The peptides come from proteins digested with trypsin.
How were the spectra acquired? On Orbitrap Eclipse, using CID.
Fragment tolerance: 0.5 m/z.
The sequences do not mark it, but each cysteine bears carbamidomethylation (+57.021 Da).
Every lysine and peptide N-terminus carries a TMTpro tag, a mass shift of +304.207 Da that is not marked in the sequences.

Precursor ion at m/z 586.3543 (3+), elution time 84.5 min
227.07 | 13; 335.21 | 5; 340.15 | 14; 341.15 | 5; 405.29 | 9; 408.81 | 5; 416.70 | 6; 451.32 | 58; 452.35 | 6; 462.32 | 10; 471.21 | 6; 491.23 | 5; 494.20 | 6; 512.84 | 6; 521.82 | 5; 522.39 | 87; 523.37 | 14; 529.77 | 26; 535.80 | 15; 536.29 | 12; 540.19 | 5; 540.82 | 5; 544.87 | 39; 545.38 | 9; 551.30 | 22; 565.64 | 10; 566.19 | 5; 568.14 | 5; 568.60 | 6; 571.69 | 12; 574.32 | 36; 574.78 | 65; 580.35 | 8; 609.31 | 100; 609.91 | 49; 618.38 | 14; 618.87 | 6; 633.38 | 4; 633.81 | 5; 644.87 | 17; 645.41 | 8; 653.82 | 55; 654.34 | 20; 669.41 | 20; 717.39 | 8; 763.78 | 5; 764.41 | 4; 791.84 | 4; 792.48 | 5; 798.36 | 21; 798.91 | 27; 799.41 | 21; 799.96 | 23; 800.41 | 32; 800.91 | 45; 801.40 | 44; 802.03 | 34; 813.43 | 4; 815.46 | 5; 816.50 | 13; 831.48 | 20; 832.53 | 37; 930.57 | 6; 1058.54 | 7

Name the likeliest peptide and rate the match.
LEGLVNGTFAK, probability 99%

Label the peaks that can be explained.
451.32 -> y(1); 522.39 -> y(2); 669.41 -> y(3); 335.21 -> y(3)++; 471.21 -> y(6)++; 717.39 -> b(4); 816.50 -> b(5); 408.81 -> b(5)++; 930.57 -> b(6); 494.20 -> b(7)++; 544.87 -> b(8)++; 618.38 -> b(9)++; 653.82 -> b(10)++; 405.29 -> y(5)-H2O++; 462.32 -> y(6)-H2O++; 535.80 -> b(8)-H2O++; 609.31 -> b(9)-H2O++; 644.87 -> b(10)-H2O++; 452.35 -> y(1) isotope; 523.37 -> y(2) isotope

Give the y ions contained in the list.
y1, y2, y3 and y6.

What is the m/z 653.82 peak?
You are looking at b(10)++ at m/z 653.82, which corresponds to the first 10 residues (LEGLVNGTFA), charge 2+.

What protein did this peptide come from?
Adenylate cyclase (KY5_4103c, A0A291QBN7), residues 11 to 21 (shared; other genes: 1).

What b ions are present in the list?
b4, b5, b6, b7, b8, b9 and b10.